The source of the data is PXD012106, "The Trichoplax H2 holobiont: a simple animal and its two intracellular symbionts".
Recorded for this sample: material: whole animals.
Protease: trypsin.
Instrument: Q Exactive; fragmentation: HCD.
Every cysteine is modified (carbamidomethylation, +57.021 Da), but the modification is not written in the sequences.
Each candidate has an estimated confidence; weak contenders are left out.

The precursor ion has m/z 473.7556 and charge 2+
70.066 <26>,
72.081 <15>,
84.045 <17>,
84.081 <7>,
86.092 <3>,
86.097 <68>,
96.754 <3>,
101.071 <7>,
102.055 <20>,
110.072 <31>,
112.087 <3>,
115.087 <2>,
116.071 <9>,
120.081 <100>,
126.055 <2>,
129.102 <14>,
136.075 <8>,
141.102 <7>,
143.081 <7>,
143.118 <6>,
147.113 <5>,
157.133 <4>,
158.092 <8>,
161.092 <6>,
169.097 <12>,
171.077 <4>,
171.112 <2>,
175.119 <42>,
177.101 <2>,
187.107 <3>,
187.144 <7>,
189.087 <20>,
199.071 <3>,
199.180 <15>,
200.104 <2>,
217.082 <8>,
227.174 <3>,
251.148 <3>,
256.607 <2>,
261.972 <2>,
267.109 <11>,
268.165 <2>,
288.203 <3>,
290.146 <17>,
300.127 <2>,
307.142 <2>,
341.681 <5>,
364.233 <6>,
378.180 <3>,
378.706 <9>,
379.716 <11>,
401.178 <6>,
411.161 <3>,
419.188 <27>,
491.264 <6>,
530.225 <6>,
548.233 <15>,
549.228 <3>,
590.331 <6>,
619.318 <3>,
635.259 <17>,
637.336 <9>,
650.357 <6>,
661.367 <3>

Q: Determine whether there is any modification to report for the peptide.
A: The answer is no.

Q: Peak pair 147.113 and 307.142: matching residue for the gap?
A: Gap 160.029: cysteine (C) with carbamidomethylation, residue mass 160.031.

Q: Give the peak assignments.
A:
* 147.11 = y1
* 307.14 = y2
* 378.18 = y3
* 491.26 = y4
* 590.33 = y5
* 661.37 = y6
* 379.72 = y7 2+
* 189.09 = b2
* 129.10 = y1-H2O
* 171.08 = b2-H2O
* 161.09 = a2
* 268.17 = int PAV
* 70.07 = imm(P)
* 72.08 = imm(V)
* 84.08 = imm(K-NH3)
* 86.10 = imm(L/I)

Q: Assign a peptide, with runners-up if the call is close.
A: STPAVIACK
Match probability: 0.99

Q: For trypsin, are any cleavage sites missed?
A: None.

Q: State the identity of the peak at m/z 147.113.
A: You are looking at y1 at m/z 147.113, which corresponds to the last residue (K), charge 1+.